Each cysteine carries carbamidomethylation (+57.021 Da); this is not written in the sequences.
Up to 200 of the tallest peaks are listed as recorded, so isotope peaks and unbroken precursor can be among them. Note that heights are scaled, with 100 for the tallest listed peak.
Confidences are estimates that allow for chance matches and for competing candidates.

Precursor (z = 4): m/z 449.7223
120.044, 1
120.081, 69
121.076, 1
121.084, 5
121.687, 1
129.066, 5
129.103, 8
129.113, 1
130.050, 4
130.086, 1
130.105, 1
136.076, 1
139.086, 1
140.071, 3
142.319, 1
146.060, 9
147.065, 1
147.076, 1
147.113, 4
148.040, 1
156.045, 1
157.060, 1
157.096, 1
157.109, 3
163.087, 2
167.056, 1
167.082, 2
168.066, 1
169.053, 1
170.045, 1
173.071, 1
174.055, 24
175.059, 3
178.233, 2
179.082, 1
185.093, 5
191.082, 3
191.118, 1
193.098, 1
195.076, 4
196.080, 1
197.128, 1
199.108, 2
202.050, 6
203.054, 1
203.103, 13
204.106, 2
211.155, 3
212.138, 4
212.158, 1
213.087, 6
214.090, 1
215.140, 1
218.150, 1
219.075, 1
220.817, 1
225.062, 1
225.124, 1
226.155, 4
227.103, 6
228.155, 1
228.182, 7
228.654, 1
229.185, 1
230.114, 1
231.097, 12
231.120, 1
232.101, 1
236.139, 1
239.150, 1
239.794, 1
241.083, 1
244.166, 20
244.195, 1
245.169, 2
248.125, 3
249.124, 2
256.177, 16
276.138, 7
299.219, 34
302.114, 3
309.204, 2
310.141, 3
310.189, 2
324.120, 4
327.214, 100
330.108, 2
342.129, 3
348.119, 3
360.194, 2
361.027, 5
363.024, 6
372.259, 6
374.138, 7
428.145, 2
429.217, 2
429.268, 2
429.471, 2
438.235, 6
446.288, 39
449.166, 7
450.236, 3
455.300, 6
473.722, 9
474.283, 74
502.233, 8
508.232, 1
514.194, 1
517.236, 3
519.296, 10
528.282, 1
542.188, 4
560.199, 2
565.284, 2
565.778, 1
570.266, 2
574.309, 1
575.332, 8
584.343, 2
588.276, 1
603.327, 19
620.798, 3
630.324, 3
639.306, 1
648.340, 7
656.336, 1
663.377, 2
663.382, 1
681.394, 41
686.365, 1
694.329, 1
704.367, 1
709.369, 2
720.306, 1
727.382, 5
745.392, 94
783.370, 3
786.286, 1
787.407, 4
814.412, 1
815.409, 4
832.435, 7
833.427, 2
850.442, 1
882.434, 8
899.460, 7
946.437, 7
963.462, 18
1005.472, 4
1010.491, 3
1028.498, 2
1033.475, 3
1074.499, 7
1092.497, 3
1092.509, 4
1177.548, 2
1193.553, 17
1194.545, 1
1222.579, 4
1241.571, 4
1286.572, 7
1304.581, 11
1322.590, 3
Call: RVAFETEW(diox)PEM(ox)KPK
Probability: 90%
Mods: dioxidation on W8 and oxidation on M11
Precursor mass error: -0.5 ppm
Backbone bonds with an ion: 12 of 13
Source protein: glutathione transferase (LOC113497263, A0A7E5VWQ0)
Protein positions: 33-46
Residues the ladder does not order: R1-V2
Peaks accounted for: y1 (147.113); y2 (244.166); y3 (372.259); y4 (519.296); y5 (648.340); y6 (745.392); y7 (963.462); y8 (1092.509); y9 (1193.553); y10 (1322.590); b2 (256.177); b3 (327.214); b4 (474.283); b5 (603.327); b6 (704.367); y1-H2O (129.103); y1-NH3 (130.086); y2-H2O (226.155); y4-CH4SO (455.300); y5-CH4SO (584.343); y5-H2O (630.324); y6-CH4SO (681.394); y6-H2O (727.382); y7-CH4SO (899.460); y7-NH3 (946.437); y7-NH3^2 (473.722); y8-H2O (1074.499); y9-H2O^2 (588.276); y10-H2O (1304.581); b2-NH3 (239.150); b2-NH3^2 (120.081); b3-H2O (309.204); b3-NH3 (310.189); b6-H2O (686.365); b7-H2O (815.409); b8-H2O (1033.475); b8-H2O^2 (517.236); a1 (129.113); a2 (228.182); a3 (299.219); a4 (446.288); a5 (575.332); int(PE-CO) (199.108); int(ET-CO) (203.103); int(ET-H2O) (213.087); int(PE) (227.103); int(ET) (231.097); int(M(ox)K) (276.138); int(EW(diox)-H2O) (330.108); int(EW(diox)) (348.119); int(PEM(ox)) (374.138); int(TEW(diox)) (449.166); int(PEM(ox)K) (502.233); int(ET-CO)+i (204.106); int(ET-H2O)+i (214.090); a2+i (229.185); int(ET)+i (232.101); y2+i (245.169)

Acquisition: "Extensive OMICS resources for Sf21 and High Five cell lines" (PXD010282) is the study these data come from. Species in the dataset: Spodoptera frugiperda and Trichoplusia ni. Sample details: strain: High Five; material: cells; extract: tryptic peptides, high pH reversed-phase prefractionated; method: MaxQuant Andromeda peak list, HCD FTMS. Proteolytic enzyme: trypsin. Fragments with a clear isotope pattern were recalculated as singly charged ions.